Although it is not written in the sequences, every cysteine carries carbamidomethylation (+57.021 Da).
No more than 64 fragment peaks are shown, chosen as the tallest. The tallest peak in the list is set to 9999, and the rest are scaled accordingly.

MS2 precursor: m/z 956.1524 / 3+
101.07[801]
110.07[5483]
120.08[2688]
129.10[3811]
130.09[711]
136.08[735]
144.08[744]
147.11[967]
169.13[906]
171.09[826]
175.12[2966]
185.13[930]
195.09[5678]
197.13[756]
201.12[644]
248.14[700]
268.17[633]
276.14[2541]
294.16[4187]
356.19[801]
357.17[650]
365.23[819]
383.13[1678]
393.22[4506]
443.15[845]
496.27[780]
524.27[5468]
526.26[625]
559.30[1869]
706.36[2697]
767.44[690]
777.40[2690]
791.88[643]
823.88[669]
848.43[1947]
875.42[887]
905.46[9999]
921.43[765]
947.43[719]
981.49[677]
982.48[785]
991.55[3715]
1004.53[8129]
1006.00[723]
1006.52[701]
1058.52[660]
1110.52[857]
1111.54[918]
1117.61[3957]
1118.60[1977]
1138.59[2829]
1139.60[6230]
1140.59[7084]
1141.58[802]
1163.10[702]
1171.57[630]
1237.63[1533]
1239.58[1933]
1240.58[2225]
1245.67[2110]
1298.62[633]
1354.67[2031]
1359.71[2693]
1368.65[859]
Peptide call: HGVVMPDANKEN(+0.98)TLNQLVGAAFGAAGQR 80%; alternatively HGVVMPDANKENTLNQLVGAAFGAAGQR via the M+1 peak 10%
Species: Homo sapiens
Measured neutral mass: 2865.435 Da
Identified fragments (best match):
175.12 → y1
559.30 → y6
706.36 → y7
777.40 → y8
848.43 → y9
905.46 → y10
1004.53 → y11
1117.61 → y12
1245.67 → y13
1359.71 → y14
1237.63 → y24 2+
195.09 → b2
294.16 → b3
393.22 → b4
524.27 → b5
921.43 → b9
875.42 → b16 2+
981.49 → b18 2+
1163.10 → y23-H2O 2+
276.14 → b3-H2O
365.23 → a4
496.27 → a5
356.19 → internal-LNQ
526.26 → internal-PDANK
101.07 → immonium Q
110.07 → immonium H
120.08 → immonium F

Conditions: Taxonomy: Homo sapiens. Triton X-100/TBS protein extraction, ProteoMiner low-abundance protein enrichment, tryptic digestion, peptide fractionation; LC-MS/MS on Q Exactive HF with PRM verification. Experimental condition: material: liver tissue; method: LC-MS/MS, Q Exactive HF. Ions fragmented via HCD.